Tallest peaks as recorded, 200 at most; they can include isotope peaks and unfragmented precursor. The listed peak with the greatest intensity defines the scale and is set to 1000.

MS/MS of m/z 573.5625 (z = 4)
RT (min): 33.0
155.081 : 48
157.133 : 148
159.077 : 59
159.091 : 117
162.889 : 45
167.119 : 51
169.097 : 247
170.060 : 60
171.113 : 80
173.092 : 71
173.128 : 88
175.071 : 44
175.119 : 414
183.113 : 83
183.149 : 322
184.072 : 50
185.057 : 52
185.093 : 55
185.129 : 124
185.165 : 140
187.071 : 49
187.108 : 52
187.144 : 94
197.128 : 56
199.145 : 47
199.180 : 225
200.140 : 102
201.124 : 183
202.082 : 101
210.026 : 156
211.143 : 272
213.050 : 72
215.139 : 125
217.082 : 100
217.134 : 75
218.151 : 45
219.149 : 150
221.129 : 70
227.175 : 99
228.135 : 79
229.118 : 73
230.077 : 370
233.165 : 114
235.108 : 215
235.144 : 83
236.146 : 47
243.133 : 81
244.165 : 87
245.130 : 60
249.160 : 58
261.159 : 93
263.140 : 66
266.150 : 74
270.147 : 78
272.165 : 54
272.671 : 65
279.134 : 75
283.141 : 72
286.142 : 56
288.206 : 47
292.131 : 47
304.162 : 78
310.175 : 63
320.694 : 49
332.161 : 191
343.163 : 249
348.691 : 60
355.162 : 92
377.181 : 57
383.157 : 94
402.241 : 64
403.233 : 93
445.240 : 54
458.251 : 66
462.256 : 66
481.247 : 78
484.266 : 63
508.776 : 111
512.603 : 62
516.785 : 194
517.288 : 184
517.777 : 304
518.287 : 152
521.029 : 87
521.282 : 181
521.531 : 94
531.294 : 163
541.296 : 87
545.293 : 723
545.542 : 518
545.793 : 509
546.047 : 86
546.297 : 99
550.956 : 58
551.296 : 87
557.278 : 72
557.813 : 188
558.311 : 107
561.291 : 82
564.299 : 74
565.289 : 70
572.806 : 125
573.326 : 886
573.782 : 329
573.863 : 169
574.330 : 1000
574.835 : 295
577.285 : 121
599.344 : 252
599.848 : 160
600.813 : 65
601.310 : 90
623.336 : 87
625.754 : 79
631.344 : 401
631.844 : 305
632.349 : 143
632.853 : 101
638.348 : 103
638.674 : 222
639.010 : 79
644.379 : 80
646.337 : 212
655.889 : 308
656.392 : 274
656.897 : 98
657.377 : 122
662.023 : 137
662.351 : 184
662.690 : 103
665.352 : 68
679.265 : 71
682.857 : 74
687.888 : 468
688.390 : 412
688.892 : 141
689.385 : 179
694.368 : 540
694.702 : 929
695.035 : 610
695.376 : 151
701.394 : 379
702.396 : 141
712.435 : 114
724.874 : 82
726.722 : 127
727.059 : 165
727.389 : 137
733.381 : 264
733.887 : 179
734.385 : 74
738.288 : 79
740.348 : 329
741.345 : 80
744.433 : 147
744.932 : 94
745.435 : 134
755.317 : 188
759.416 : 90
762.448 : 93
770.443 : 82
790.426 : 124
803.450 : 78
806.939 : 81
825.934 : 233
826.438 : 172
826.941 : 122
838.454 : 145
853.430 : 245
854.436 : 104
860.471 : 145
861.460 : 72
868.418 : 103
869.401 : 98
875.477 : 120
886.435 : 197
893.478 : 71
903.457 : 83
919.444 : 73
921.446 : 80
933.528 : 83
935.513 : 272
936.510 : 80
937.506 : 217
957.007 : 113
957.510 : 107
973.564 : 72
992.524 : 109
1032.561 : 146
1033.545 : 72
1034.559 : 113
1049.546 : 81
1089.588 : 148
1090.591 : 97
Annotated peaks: 175.119 [y1 +R], 304.162 [y2 +E], 403.233 [y3 +V], 531.294 [y4 +Q], 266.150 [y4^2+], 644.379 [y5 +I], 701.394 [y6 +G], 838.454 [y7 +H], 935.513 [y8 +P], 1032.561 [y9 +P], 516.785 [y9^2+], 1089.588 [y10 +G], 545.293 [y10^2+], 682.857 [y12^2+ +FQ], 733.381 [y13^2+ +T], 825.934 [y14^2+ +K[Carbamidomethyl]], 550.956 [y14^3+], 875.477 [y15^2+ +V], 957.007 [y16^2+ +Y], 638.348 [y16^3+], 992.524 [y17^2+ +A], 662.023 [y17^3+], 694.368 [y18^3+ +P], 521.029 [y18^4+], 726.722 [y19^3+ +P], 211.143 [b2 +IP], 600.813 [y11-NH3^2+], 724.874 [y13-NH3^2+], 183.149 [a2], 283.141 [internal-QGP], 332.161 [internal-PAY], 377.181 [internal-TFQ], 632.349 [internal-PHGIQV], 517.288 [y9^2+ iso1], 521.282 [y18^4+ iso1], 521.531 [y18^4+ iso2], 545.793 [y10^2+ iso1], 546.297 [y10^2+ iso2], 601.310 [y11-NH3^2+ iso1], 694.702 [y18^3+ iso1], 695.035 [y18^3+ iso2], 702.396 [y6 iso1], 727.059 [y19^3+ iso1], 727.389 [y19^3+ iso2], 733.887 [y13^2+ iso1], 734.385 [y13^2+ iso2], 826.438 [y14^2+ iso1], 826.941 [y14^2+ iso2], 936.510 [y8 iso1], 957.510 [y16^2+ iso1], 1090.591 [y10 iso1]
Candidate sequences:
- IPPAYVK[Carbamidomethyl]TFQGPPHGIQVER (confidence 85%)
Mods: carbamidomethylation on K7; Calculated monoisotopic mass: 2290.2222 Da; Mass error: -0.6 ppm; Intensity explained: 34%; Backbone bonds with an ion: 18 of 19; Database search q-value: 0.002; Neutral mass: 2290.221 Da; Order not shown by the fragments: F9-Q10

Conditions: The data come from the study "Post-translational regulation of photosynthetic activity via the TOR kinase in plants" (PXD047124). Sample origin: Nicotiana benthamiana. Sample conditions: material: leaf; treatment: biotin labelling; time: 2 h; extract: streptavidin enrichment of biotinylated proteins. Protein cleavage by trypsin. Instrument used: Q Exactive. Fragmentation used: HCD.